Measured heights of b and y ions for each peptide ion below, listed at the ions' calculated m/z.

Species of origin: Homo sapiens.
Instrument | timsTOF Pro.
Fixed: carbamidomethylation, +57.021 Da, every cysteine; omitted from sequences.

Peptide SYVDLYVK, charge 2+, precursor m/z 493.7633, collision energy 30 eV
246.18 412 y2
251.10 218 b2
409.24 420 y3
465.20 156 b4
522.33 558 y4
637.36 466 y5
736.42 999 y6
741.35 59 b6
899.49 65 y7

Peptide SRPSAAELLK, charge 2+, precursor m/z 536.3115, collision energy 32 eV
244.14 315 b2
260.20 203 y2
373.28 124 y3
428.23 222 b4
499.26 49 b5
502.32 229 y4
570.30 319 b6
573.36 255 y5
699.34 999 b7
812.43 608 b8
828.48 135 y8
925.51 225 b9

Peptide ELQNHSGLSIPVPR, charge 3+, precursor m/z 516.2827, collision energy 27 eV
272.17 222 y2
371.24 140 y3
468.29 999 y4
531.81 337 y10++
581.38 189 y5
622.29 45 b5
652.86 243 y12++
668.41 210 y6
766.35 123 b7
838.51 45 y8
925.55 185 y9
966.46 169 b9
1062.61 107 y10
1079.55 111 b10

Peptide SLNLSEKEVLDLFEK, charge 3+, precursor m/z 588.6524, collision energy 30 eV
276.16 396 y2
315.17 999 b3
423.22 756 y3
428.25 306 b4
515.28 495 b5
536.31 648 y4
560.82 657 y9++
625.34 513 y10++
644.32 450 b6
651.33 540 y5
668.85 945 y11++
725.40 630 y12++
764.42 594 y6
772.42 225 b7
782.42 648 y13++
863.49 639 y7
901.46 117 b8
992.53 423 y8
1000.53 504 b9
1113.61 216 b10
1120.62 207 y9
1228.64 225 b11
1249.67 369 y10

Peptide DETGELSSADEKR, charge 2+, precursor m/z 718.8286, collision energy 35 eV
432.26 999 y3
618.32 624 y5
645.27 500 b6
705.35 425 y6
732.30 674 b7
792.38 275 y7
905.47 337 y8
1091.53 999 y10
1192.58 450 y11

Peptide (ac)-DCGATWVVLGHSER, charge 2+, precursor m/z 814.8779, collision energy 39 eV
304.16 201 y2
318.08 500 b2
375.10 886 b3
391.19 252 y3
446.13 218 b4
528.25 520 y4
547.18 651 b5
585.27 999 y5
698.36 688 y6
733.26 42 b6
797.43 596 y7
832.33 88 b7
896.49 500 y8
931.40 390 b8
1082.57 302 y9
1183.62 46 y10
1254.66 55 y11
1311.68 172 y12